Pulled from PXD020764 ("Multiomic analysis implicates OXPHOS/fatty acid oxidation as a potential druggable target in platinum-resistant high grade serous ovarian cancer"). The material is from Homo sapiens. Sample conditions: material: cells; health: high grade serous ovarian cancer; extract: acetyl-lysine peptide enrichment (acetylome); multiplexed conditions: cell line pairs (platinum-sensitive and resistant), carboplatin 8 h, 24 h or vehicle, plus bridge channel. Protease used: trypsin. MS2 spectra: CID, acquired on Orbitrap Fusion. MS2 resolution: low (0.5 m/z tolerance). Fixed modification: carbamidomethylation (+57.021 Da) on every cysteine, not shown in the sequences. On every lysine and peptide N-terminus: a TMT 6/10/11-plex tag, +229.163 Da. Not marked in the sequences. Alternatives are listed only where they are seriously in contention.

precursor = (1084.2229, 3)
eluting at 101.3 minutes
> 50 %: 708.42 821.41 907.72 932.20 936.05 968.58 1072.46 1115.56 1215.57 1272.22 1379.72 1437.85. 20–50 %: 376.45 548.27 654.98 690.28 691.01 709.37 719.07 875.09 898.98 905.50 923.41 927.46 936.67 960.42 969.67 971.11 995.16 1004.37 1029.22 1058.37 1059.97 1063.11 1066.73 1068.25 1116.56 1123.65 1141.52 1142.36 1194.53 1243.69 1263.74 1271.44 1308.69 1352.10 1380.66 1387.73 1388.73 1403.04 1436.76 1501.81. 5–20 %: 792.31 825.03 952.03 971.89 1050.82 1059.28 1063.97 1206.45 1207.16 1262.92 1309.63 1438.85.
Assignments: 548.27 y3 +TAK; 708.42 y4 +C; 821.41 y5 +I; 968.58 y6 +F; 1115.56 y7 +F; 1243.69 y8 +Q; 1387.73 y10 +GS; 1501.81 y11 +N; 907.72 y14 2+ +PNT; 936.05 y15 2+ +G; 792.31 b6; 905.50 b7 +L; 1123.65 b9 +SM; 1194.53 b10 +A; 1308.69 b11 +N; 654.98 b11 2+; 1379.72 b12 +A; 1436.76 b13 +G; 719.07 b13 2+; 875.09 b16 2+ +PNT; 932.20 b17 2+ +N; 960.42 b18 2+ +G; 1004.37 b19 2+ +S; 1068.25 b20 2+ +Q; 1141.52 b21 2+ +F; 1215.57 b22 2+ +F; 1271.44 b23 2+ +I; 1352.10 b24 2+ +C; 1437.85 b26 2+ +TA; 995.16 b19-H2O 2+; 923.41 b17-NH3 2+ or b17-H2O 2+; 927.46 y15-NH3 2+ or y15-H2O 2+; 709.37 y4 isotope; 969.67 y6 isotope; 1116.56 y7 isotope; 1309.63 b11 isotope; 1380.66 b12 isotope; 1388.73 y10 isotope
Match: HTGPGILSMANAGPNTNGSQFFICTAK via the M+1 peak
Confidence: very likely, 85%
PTMs: only the fixed ones | Bond coverage: 17 of 26 | Source protein: Peptidyl-prolyl cis-trans isomerase A (PPIA, P62937) | Position in protein: 92-118 | Observed mass: 3249.647 Da (M+1 peak) | Order not shown by the fragments: H1-I6, S8-M9, P14-T16, T25-A26